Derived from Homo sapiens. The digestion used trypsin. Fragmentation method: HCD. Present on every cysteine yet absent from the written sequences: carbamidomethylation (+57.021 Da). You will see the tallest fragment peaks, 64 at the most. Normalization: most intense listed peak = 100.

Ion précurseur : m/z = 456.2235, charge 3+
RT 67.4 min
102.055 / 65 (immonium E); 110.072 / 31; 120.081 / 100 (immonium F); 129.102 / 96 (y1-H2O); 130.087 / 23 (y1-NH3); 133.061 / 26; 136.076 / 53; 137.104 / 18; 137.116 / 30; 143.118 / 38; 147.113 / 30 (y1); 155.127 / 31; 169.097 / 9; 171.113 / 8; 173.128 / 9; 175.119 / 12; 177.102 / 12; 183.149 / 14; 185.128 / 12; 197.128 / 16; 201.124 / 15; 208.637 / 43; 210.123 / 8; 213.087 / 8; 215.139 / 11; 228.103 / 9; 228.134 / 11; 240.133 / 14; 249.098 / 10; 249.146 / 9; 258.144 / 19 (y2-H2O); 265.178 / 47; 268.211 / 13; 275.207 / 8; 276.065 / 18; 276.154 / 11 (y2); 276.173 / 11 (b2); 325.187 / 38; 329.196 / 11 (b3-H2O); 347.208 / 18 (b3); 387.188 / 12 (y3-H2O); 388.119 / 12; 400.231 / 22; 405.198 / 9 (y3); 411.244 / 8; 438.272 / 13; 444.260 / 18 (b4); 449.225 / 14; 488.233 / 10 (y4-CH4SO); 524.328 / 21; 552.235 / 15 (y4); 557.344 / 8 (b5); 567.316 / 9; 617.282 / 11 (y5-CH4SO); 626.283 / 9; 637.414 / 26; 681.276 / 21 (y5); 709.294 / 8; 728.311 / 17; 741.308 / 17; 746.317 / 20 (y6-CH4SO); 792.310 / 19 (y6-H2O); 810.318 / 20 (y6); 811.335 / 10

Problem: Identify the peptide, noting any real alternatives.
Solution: FKAPIEEM[Oxidation]EEK
Assignment confidence: 0.99

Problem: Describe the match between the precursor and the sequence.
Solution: The error is 0.0 ppm relative to the theoretical m/z of 456.2235.

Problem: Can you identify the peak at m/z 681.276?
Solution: Peak at m/z 681.276, assigned y5: the last 5 residues (EMEEK), charge 1+.